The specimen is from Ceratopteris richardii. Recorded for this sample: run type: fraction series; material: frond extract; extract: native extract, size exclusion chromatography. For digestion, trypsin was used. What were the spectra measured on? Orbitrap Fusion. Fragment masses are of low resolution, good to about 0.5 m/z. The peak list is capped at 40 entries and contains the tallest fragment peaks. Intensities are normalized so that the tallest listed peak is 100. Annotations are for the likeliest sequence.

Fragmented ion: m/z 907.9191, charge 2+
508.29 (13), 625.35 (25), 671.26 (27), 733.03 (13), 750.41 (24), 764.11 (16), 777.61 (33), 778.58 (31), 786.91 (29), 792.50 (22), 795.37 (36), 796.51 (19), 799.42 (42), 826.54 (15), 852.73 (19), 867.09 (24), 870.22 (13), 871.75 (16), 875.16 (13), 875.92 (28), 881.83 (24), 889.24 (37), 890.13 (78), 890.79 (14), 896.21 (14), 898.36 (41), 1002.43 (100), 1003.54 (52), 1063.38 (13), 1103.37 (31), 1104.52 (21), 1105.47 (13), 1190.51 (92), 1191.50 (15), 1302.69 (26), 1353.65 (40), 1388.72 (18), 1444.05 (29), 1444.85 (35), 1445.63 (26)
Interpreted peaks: y4 at 508.29 | b5 at 625.35 | y5 at 671.26 | y13-H2O 2+ at 792.50 | b7-H2O at 795.37 | b7-H2O isotope at 796.51 | y8 at 1002.43 | y8 isotope at 1003.54 | y9 at 1103.37 | y9 isotope at 1104.52 | y10 at 1190.51 | y10 isotope at 1191.50 | y11 at 1353.65 | b12-H2O at 1388.72
Peptide call: VNTFYSTPSFYVDM(ox)K
Confidence: 99%
PTMs: oxidation on M14 | Formula: C84H119N17O26S | Monoisotopic mass: 1813.8233 Da | Matched intensity: 43% | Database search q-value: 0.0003 | Measured neutral mass: 1813.824 Da | Order not fixed by the main ion series: V1-F4, P8-F10, V12-K15